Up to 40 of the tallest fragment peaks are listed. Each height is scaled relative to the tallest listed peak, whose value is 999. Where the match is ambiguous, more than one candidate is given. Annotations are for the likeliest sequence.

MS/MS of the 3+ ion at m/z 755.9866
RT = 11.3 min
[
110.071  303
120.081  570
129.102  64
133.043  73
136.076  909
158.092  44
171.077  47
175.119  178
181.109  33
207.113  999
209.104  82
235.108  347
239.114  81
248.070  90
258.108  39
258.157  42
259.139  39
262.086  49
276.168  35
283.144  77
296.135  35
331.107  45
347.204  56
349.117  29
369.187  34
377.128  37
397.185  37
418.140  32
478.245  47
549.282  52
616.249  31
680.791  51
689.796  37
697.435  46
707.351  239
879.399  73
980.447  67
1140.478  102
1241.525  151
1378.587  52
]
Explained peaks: 110.071 (Imm-H) | 120.081 (Imm-F) | 133.043 (Imm-C(cam)) | 136.076 (Imm-Y) | 158.092 (y1-NH3) | 175.119 (y1) | 181.109 (int(AH-CO)) | 207.113 (a2) | 209.104 (int(AH)) | 235.108 (b2) | 239.114 (int(HT)) | 248.070 (int(SC[Carbamidomethyl])) | 258.157 (y2-H2O) | 259.139 (y2-NH3) | 262.086 (int(C[Carbamidomethyl]T)) | 276.168 (y2) | 296.135 (int(SAH)) | 331.107 (int(SC[Carbamidomethyl]T-H2O)) | 347.204 (y3) | 349.117 (int(SC[Carbamidomethyl]T)) | 397.185 (int(TSAH)) | 478.245 (y4) | 549.282 (y5) | 680.791 (y13-H2O^2+) | 689.796 (y13^2+) | 707.351 (y7) | 879.399 (y9) | 980.447 (y10) | 1140.478 (y11) | 1241.525 (y12) | 1378.587 (y13)
Candidate: AYFSC[Carbamidomethyl]TSAHTC[Carbamidomethyl]TGDGTAMATR
Confidence: 99%
Precursor error: +5.8 ppm | Residues whose order the peaks leave open: A1-Y2, F3-A8, G13-D14, G15-T16

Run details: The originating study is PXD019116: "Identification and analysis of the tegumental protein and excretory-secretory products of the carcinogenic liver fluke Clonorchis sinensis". The study's record names Rattus norvegicus and Clonorchis sinensis. Proteins were digested with trypsin. The measurements were made on LTQ Orbitrap Elite.